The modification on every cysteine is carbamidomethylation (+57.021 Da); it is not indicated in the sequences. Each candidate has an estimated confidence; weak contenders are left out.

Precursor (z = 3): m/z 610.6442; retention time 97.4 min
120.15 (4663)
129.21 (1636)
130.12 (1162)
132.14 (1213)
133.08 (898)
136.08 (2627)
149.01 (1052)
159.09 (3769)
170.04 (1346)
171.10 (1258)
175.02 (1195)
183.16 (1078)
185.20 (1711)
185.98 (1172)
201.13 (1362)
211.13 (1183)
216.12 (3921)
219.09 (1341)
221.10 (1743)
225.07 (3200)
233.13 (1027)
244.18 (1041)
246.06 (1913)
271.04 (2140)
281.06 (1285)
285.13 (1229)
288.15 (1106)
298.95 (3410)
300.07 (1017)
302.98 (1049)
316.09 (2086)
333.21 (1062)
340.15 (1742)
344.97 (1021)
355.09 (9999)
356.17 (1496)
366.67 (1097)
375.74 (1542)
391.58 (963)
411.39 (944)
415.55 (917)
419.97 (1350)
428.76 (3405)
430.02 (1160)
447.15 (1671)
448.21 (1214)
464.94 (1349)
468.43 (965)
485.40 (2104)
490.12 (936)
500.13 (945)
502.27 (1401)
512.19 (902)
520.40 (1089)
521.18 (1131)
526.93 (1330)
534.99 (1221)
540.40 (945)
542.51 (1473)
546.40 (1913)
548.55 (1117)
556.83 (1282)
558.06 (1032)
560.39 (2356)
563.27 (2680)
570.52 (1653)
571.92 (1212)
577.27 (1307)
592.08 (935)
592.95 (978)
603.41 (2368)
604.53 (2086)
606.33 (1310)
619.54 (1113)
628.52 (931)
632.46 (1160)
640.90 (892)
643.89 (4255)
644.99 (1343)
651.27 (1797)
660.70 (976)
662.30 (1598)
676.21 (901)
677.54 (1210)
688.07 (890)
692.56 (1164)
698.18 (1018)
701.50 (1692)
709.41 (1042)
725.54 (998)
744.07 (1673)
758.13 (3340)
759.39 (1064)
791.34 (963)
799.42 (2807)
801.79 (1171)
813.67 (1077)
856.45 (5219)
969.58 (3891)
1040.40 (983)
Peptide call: WELDFAVIGHVTETGR
Confidence: 99%
Also possible: none
Mods: none
Molecular formula: C83H124N22O25
Calculated monoisotopic mass: 1828.9108 Da
Matched intensity: 28%
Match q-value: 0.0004
Measured neutral mass: 1828.911 Da
Marked peaks: {"120.15": "imm(F)", "159.09": "imm(W)", "288.15": "a2", "316.09": "b2", "333.21": "y3", "428.76": "y8^2+", "485.40": "y9^2+", "534.99": "y10^2+", "563.27": "y5", "570.52": "y11^2+", "643.89": "y12^2+", "662.30": "y6", "701.50": "y13^2+", "758.13": "y14^2+", "799.42": "y7", "856.45": "y8", "969.58": "y9"}

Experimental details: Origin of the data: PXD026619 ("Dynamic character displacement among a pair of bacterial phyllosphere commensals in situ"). Organisms in this study: Rhizobium sp. Leaf68 and Sphingomonas sp. Leaf257. Digestion of the proteins employed trypsin. Instrument used: Orbitrap Fusion. Fragmentation used: HCD. Fragment m/z values are accurate only to about 0.5.